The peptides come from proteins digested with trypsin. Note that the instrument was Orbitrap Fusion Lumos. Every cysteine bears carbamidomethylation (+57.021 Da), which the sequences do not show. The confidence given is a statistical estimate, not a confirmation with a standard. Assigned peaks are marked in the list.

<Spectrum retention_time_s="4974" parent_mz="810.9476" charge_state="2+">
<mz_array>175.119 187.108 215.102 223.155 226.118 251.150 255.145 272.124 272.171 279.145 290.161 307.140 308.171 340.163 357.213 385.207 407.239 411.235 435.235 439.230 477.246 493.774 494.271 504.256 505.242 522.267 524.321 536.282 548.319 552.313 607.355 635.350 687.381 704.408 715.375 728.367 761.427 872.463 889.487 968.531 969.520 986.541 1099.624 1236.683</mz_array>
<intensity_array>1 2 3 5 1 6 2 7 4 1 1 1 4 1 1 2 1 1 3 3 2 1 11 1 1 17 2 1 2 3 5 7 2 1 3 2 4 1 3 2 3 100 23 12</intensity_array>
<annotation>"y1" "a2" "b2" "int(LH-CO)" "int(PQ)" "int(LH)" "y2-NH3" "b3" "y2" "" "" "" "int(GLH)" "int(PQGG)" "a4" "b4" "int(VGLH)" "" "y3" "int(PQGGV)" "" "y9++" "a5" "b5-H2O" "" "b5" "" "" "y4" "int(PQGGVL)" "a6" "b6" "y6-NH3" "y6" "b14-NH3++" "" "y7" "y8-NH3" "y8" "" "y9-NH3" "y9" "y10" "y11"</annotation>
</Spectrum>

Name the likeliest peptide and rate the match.
DVGLHLPQGGVLYPR, confident, 99%

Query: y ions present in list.
y1, y2, y3, y4, y6, y7, y8, y9, y10 and y11.